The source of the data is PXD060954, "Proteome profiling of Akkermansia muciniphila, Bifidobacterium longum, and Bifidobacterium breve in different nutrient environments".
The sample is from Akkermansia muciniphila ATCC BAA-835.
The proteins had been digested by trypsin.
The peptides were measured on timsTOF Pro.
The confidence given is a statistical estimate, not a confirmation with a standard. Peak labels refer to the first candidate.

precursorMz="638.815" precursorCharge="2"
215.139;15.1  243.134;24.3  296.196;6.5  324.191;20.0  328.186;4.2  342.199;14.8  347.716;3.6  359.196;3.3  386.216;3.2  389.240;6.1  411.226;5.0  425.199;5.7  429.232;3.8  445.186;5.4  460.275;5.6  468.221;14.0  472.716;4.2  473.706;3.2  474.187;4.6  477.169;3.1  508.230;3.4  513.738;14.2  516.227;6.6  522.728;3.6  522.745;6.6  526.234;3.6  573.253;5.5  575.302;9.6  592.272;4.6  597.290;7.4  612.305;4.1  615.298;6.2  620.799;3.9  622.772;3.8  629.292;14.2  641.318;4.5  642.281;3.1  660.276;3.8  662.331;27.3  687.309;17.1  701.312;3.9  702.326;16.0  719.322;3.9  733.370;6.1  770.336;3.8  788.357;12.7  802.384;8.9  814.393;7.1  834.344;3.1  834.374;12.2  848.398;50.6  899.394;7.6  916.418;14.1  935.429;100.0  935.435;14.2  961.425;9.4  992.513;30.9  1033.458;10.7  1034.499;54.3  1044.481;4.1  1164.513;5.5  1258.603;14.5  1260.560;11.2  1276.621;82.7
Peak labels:
389.240	y3 +LEK
460.275	y4 +A
575.302	y5 +D
662.331	y6 +S
733.370	y7 +A
848.398	y8 +N[Deamidated]
935.429	y9 +S
468.221	y9(2+)
1034.499	y10 +V
243.134	b2 +EL
342.199	b3 +V
429.232	b4 +S
615.298	b6 +N[Deamidated]A
702.326	b7 +S
324.191	b3-18
411.226	b4-18
597.290	b6-18
215.139	a2
1276.621	p
Candidate: ELVSN[Deamidated]ASDALEK, 99%
Modified residues: deamidation on N5
Molecular formula: C53H89N13O23
Share of listed intensity explained: 59%
Protein match: Chaperone protein HtpG (htpG, B2UP42)
Protein positions: 33-44
Order not fixed by the main ion series: E1-L2, L10-K12